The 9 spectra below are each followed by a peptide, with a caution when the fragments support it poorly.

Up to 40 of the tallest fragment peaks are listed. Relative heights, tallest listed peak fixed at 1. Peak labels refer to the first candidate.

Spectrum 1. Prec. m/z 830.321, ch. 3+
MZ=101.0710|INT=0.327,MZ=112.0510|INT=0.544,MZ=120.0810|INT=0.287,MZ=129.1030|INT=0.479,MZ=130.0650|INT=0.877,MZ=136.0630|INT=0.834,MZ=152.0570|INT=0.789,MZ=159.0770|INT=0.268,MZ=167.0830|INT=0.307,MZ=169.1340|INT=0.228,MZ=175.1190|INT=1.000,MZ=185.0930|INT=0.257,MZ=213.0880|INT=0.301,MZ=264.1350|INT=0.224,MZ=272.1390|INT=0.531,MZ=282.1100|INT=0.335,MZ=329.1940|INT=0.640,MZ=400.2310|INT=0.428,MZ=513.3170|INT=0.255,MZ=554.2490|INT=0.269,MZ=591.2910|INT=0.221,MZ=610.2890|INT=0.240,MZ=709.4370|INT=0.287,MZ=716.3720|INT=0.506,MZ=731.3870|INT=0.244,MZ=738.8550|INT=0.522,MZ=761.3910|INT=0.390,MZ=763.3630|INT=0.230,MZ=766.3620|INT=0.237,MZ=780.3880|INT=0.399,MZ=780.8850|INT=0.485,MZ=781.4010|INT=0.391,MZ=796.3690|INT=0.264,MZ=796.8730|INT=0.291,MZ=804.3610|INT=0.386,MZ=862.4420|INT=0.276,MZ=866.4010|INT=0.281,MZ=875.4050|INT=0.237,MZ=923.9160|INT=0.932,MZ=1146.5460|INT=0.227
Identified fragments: y1 +R = 175.1190, y6 = 716.3720, y10 = 1146.5460, y13²⁺ +SSR = 738.8550, y14²⁺ +D = 796.3690, y2-NH3 = 272.1390, y16-H3PO4²⁺ = 866.4010, y17-H3PO4²⁺ = 923.9160, b2-H3PO4 = 213.0880, immonium Q = 101.0710, immonium F = 120.0810, y14²⁺ 13C = 796.8730
Rank 1: (ac)-S(ph)TSFDS(ph)ADSSRPMMAPTTQNR
Probability correct: 30%
Could also be: (ac)-ST(ph)SFDS(ph)ADSSRPMMAPTTQNR [30%]; (ac)-STS(ph)FDS(ph)ADSSRPMMAPTTQNR [25%]; something else [15%]
Positional isomers that this scan does not fully resolve.

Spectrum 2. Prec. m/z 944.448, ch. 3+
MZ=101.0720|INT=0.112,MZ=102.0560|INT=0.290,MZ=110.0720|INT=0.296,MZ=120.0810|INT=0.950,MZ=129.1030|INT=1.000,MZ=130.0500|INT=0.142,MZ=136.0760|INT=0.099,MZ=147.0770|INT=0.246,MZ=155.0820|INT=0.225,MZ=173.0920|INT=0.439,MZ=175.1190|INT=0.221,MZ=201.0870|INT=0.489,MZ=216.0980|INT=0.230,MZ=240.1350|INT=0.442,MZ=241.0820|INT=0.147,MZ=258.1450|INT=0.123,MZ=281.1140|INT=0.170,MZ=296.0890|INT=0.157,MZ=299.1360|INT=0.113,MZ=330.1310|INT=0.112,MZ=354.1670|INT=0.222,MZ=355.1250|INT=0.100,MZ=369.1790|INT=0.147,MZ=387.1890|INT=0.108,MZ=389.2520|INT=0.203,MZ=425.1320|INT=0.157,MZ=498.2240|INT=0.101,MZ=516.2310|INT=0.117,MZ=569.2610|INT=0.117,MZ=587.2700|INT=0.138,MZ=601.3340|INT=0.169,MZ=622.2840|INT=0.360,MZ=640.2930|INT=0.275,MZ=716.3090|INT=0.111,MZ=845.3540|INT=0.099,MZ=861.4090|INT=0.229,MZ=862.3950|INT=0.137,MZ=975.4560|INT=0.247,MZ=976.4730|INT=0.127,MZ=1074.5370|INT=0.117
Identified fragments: y1 +R = 175.1190, y3 +LT = 389.2520, y5 +PD = 601.3340, y7 +EM = 861.4090, y8 +N = 975.4560, y9 +V = 1074.5370, b2 +(pyro)-QE = 241.0820, b3 +L = 354.1670, b6 +ANT = 640.2930, b6-H2O = 622.2840, immonium Q = 101.0720, immonium E = 102.0560, immonium H = 110.0720
Rank 1: (pyro)-QELANTLLKPSTSSS(ph)HVNEMPDLTR
Probability correct: 25%
Could also be: (pyro)-QELANTLLKPSTSS(ph)SHVNEMPDLTR [20%]; (pyro)-QELANTLLKPS(ph)TSSSHVNEMPDLTR [15%]; (pyro)-QELANTLLKPSTS(ph)SSHVNEMPDLTR [15%]; something else [25%]
Positional isomers that this scan does not fully resolve.

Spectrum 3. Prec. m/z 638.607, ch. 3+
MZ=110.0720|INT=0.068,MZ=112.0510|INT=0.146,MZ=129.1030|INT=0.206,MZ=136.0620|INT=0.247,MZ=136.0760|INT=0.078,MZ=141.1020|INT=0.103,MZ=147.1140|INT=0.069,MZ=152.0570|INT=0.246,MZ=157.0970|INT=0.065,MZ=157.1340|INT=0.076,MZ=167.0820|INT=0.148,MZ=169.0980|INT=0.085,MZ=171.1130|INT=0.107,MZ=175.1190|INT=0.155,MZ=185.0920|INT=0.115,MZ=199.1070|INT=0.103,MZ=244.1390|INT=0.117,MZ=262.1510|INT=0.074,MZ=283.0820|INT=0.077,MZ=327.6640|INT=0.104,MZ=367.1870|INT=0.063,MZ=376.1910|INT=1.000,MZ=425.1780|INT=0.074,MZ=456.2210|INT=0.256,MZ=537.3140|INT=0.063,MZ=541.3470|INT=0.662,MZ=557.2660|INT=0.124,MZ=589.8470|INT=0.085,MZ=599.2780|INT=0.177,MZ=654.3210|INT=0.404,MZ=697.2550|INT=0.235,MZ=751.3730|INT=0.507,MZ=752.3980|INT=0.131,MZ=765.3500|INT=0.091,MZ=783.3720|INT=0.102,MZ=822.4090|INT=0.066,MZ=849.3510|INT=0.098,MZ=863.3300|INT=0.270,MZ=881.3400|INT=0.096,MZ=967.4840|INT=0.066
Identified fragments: y1 +R = 175.1190, y7 = 849.3510, y7²⁺ = 425.1780, b7 = 697.2550, b9 +PS = 881.3400, y2-H3PO4 = 244.1390, y4-H3PO4 = 456.2210, y5-H3PO4 = 557.2660, y6-H3PO4 = 654.3210, y6-H3PO4²⁺ = 327.6640, y7-H3PO4 = 751.3730, y7-H3PO4²⁺ = 376.1910, y8-H3PO4 = 822.4090, b7-H3PO4 = 599.2780, b9-H2O = 863.3300, b11-H3PO4 = 967.4840, internal AP-CO = 141.1020, internal PS-CO = 157.0970, internal PS-H2O = 167.0820, internal AP = 169.0980, internal PT-CO = 171.1130, internal PS = 185.0920, internal PT = 199.1070
Rank 1: KDS(ph)TGGAPSIAPPTPDS(ph)R
Probability correct: 35%
Could also be: KDS(ph)TGGAPSIAPPT(ph)PDSR [25%]; KDST(ph)GGAPSIAPPTPDS(ph)R [20%]; KDST(ph)GGAPSIAPPT(ph)PDSR [15%]
Positional isomers that this scan does not fully resolve.

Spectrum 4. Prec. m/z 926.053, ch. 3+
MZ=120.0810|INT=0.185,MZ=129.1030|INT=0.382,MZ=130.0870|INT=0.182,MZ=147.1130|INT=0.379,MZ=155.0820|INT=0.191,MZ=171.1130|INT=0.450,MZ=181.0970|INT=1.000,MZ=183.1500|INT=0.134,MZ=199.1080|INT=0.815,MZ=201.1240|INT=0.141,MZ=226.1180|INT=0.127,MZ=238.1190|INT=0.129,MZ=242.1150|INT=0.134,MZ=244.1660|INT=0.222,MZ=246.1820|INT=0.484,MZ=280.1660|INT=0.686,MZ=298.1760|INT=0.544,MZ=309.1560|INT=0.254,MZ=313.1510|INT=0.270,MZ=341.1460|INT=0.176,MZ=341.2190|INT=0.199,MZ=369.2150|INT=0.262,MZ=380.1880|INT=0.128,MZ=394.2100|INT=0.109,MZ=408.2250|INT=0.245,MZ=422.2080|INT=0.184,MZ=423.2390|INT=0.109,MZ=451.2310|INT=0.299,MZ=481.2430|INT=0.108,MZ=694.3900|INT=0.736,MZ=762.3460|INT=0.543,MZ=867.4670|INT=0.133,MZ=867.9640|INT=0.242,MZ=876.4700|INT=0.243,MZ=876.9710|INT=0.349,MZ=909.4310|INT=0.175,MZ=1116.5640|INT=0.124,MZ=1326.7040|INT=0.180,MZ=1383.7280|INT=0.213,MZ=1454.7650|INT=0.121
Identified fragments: y1 +K = 147.1130, y4 +MGS = 422.2080, y8 = 762.3460, y9 +F = 909.4310, y1-H2O = 129.1030, y1-NH3 = 130.0870, immonium F = 120.0810
Rank 1: GGSNNDVNNVEVESAT(ph)EAFPGADMGSK
Probability correct: 35%
Could also be: GGSNNDVNNVEVES(ph)ATEAFPGADMGSK [15%]; GGS(ph)NNDVNNVEVESATEAFPGADMGSK [5%]; something else [45%]
Positional isomers that this scan does not fully resolve.

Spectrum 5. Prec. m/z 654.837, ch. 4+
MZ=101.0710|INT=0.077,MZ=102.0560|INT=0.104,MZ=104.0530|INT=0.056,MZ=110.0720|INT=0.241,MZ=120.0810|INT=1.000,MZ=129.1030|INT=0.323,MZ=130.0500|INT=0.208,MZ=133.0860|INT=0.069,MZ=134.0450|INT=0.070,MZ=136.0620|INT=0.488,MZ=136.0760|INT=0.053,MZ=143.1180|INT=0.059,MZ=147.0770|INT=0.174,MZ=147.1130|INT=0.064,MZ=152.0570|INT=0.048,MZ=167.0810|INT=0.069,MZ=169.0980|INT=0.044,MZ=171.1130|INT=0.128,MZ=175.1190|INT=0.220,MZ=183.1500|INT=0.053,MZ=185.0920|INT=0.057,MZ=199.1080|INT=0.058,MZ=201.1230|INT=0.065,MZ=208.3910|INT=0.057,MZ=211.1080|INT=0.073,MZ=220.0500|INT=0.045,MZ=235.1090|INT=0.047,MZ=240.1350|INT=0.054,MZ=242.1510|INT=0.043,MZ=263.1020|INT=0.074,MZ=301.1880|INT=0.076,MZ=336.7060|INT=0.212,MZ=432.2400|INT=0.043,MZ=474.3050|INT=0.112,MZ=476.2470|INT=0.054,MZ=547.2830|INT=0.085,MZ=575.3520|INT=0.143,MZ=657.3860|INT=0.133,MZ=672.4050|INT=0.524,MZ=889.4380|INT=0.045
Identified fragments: y1 +R = 175.1190, y4 +SVL = 474.3050, y5 +T = 575.3520, y6 +P = 672.4050, y6²⁺ = 336.7060, b3 +QRF = 432.2400, b5 +PK = 657.3860, a1 = 101.0710, internal SP-H2O = 167.0810, internal PT-CO = 171.1130, internal SP = 185.0920, internal PT = 199.1080, immonium H = 110.0720, immonium F = 120.0810
Rank 1: QRFPKSPTSALHSGS(ph)PSVPTSVLR
Probability correct: 35%
Could also be: QRFPKS(ph)PTSALHSGSPSVPTSVLR [30%]; QRFPKSPTSALHS(ph)GSPSVPTSVLR [10%]; QRFPKSPTSALHSGSPS(ph)VPTSVLR [10%]; something else [15%]
Positional isomers that this scan does not fully resolve.

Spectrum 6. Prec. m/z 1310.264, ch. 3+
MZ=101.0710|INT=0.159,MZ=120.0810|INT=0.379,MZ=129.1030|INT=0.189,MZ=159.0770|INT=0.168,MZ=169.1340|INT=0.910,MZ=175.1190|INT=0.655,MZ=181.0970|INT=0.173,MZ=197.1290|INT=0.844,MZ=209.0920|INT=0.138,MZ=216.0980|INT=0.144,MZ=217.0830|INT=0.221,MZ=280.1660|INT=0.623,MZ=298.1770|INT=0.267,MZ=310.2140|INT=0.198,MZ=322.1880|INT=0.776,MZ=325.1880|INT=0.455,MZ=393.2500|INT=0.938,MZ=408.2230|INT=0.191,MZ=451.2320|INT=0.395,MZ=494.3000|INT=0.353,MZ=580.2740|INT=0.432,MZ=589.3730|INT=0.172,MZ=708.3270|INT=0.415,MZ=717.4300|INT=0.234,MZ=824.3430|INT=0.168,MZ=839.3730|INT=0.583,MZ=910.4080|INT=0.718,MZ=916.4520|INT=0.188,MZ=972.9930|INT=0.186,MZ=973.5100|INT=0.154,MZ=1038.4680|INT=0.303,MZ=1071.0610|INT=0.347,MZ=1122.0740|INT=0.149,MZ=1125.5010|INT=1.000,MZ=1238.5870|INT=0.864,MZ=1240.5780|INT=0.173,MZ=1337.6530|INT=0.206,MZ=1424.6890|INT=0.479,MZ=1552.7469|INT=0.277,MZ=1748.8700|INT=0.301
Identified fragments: y1 +R = 175.1190, y2 +F = 322.1880, y3 +E = 451.2320, y4 +E = 580.2740, y5 +Q = 708.3270, y6 +M = 839.3730, y7 +A = 910.4080, y8 +Q = 1038.4680, y9 +S = 1125.5010, y10 +L = 1238.5870, y11 +V = 1337.6530, y12 +S = 1424.6890, y13 +Q = 1552.7469, y15 +PV = 1748.8700, b2 +SA = 159.0770, b8 = 824.3430, y16-H3PO4²⁺ = 916.4520, y17-H3PO4²⁺ = 972.9930, y19-H3PO4²⁺ = 1071.0610, internal PV-CO = 169.1340, internal PV = 197.1290, internal QS = 216.0980, internal TD = 217.0830, internal VTP-H2O = 280.1660, internal VTP = 298.1770, internal PVL = 310.2140, internal PVQ = 325.1880, immonium Q = 101.0710, immonium F = 120.0810
Rank 1: SATDTSNFDSEFTSVTPVLT(ph)PVQSVLSQAMQEEFR
Probability correct: 98%
Modified residues: phosphorylation on T20 | Intensity explained: 82% | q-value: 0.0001

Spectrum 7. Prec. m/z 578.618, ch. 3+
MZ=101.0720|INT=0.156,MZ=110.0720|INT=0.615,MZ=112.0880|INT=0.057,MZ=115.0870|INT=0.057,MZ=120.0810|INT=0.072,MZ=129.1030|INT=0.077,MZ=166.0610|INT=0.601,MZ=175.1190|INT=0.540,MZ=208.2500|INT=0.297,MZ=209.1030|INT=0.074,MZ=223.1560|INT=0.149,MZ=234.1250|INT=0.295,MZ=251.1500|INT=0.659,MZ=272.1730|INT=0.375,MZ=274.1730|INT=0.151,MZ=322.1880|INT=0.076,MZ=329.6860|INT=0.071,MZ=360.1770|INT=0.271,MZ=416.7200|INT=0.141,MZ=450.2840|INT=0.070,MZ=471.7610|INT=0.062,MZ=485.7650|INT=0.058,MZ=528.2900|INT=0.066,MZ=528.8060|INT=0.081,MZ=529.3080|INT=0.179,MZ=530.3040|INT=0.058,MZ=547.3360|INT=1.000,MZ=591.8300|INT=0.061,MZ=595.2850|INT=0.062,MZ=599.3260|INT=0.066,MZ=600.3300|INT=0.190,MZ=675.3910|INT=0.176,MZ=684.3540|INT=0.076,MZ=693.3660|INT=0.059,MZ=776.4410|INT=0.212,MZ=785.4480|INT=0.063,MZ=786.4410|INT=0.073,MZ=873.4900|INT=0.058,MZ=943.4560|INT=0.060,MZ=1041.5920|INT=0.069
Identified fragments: y1 +R = 175.1190, y3 +FK = 450.2840, y4 +P = 547.3360, y4²⁺ = 274.1730, y5 +Q = 675.3910, y6 +T = 776.4410, y7 +P = 873.4900, b2 +IH = 251.1500, b3 +A = 322.1880, b6 +DGT = 595.2850, y4-NH3 = 530.3040, y5-NH3²⁺ = 329.6860, y8-H3PO4²⁺ = 471.7610, y9-H3PO4 = 1041.5920, y11-H3PO4²⁺ = 600.3300, y13-H3PO4²⁺ = 693.3660, a2 = 223.1560, internal HA = 209.1030, immonium Q = 101.0720, immonium H = 110.0720, immonium R-NH3 = 112.0880, immonium F = 120.0810
Rank 1: IHADGTVS(ph)PTQPFKR
Probability correct: 99%
Modified residues: phosphorylation on S8 | Intensity explained: 62%

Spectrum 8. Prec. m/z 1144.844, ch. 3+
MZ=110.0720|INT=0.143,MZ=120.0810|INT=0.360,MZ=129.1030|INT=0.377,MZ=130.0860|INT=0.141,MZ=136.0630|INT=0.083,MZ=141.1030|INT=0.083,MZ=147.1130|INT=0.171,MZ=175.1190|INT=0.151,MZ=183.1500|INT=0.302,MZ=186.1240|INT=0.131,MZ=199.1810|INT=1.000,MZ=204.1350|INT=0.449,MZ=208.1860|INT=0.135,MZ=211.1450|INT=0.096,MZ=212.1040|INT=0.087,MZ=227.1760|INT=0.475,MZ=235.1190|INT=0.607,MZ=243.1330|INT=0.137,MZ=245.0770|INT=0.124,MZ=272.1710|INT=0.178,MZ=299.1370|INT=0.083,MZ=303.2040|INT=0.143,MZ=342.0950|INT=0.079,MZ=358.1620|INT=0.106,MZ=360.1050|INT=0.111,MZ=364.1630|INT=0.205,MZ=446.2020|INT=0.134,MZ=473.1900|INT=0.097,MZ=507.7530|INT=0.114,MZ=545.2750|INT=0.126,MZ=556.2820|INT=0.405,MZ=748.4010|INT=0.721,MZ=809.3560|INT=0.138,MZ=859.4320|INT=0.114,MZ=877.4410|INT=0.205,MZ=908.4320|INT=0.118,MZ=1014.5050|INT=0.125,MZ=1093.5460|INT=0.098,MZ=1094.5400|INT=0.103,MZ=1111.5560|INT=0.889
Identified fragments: y1 +K = 147.1130, y2 +G = 204.1350, y3 +V = 303.2040, y7 = 748.4010, y8 +E = 877.4410, y9 +H = 1014.5050, y9²⁺ = 507.7530, y10 +P = 1111.5560, y10²⁺ = 556.2820, b2 +IL = 227.1760, y1-H2O = 129.1030, y1-NH3 = 130.0860, y2-H2O = 186.1240, y8-H2O = 859.4320, y10-H2O = 1093.5460, a2 = 199.1810, internal PI-CO = 183.1500, internal PI = 211.1450, internal NP = 212.1040, internal PH = 235.1190, internal LE = 243.1330, internal ED = 245.0770, internal PSN = 299.1370, internal EDD-H2O = 342.0950, internal LED = 358.1620, internal EDD = 360.1050, internal PHE = 364.1630, internal PSNF = 446.2020, internal LEDD = 473.1900, internal PSNFV = 545.2750, immonium H = 110.0720, immonium F = 120.0810, y10-H2O 13C = 1094.5400
Rank 1: ILEDDEDELAGERSES(ph)ENPIPHEPSNFVGK
Probability correct: 50%
Could also be: ILEDDEDELAGERS(ph)ESENPIPHEPSNFVGK [40%]
Positional isomers that this scan does not fully resolve.

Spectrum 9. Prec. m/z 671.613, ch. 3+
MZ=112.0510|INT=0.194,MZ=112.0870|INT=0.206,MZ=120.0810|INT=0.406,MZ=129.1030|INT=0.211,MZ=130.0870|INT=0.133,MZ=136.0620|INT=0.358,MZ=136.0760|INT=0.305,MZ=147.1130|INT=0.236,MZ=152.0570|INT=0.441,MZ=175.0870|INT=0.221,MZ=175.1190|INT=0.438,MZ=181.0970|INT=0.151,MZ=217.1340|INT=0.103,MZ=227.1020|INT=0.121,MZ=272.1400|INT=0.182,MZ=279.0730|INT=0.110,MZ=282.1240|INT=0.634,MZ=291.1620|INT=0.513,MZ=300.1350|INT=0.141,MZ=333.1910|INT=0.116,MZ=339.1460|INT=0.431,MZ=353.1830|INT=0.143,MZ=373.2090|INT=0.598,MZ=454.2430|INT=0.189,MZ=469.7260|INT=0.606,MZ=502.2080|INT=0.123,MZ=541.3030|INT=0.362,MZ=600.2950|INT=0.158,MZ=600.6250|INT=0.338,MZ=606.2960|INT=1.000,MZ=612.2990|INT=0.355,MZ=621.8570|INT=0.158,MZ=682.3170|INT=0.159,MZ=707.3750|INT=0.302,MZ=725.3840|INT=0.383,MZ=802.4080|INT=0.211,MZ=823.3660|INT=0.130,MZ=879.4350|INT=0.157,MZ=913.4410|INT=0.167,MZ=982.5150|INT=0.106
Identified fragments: y1 +R = 175.1190, y4²⁺ +YSR = 291.1620, y7²⁺ +NQD = 469.7260, y12-H3PO4²⁺ = 682.3170, b4-H3PO4 = 454.2430, immonium R-NH3 = 112.0870, immonium Y = 136.0760
Rank 1: RLS(ph)DGS(ph)IADNQDYSRR
Probability correct: 90%
Modified residues: phosphorylation on S3 and phosphorylation on S6 | Intensity explained: 21% | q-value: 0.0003

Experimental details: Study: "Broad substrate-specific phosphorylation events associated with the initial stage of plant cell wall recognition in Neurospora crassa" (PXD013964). Sample from Neurospora crassa. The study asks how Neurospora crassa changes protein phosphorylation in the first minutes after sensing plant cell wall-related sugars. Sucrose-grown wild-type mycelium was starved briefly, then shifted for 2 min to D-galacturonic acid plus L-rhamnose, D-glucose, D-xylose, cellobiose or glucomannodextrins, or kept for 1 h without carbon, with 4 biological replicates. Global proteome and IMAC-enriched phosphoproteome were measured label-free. Mycelia lysed, reduced, alkylated, trypsin digested, C18 desalted; 200 µg peptides enriched for phosphopeptides by Fe3+-NTA IMAC; label-free LC-MS/MS on Q Exactive (HF) for global and phospho-proteome. The enzyme used for digestion was trypsin.